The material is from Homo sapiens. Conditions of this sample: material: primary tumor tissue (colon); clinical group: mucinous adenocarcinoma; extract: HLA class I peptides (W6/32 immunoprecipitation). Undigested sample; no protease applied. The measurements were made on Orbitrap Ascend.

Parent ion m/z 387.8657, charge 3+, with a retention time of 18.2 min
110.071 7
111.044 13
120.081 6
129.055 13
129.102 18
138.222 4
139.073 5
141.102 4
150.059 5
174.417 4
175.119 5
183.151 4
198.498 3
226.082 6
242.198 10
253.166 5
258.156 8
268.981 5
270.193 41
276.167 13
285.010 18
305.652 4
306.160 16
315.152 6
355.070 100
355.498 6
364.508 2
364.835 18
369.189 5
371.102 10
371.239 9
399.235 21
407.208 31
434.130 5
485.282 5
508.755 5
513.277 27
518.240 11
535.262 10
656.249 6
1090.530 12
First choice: RLENNQTRM, very strong, 99%
Molecular formula: C45H80N18O16S
Calculated mass: 1160.5720 Da
Error: +2.8 ppm
Matched intensity: 40%
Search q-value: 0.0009
Order not fixed by the main ion series: R1-L2
Peak identities: 150.059 = y1 +M, 306.160 = y2 +R, 407.208 = y3 +T, 535.262 = y4 +Q, 270.193 = b2 +RL, 399.235 = b3 +E, 513.277 = b4 +N, 518.240 = y4-17, 253.166 = b2-17, 305.652 = b5-17^2+, 369.189 = b6-18^2+, 242.198 = a2, 371.239 = a3, 485.282 = a4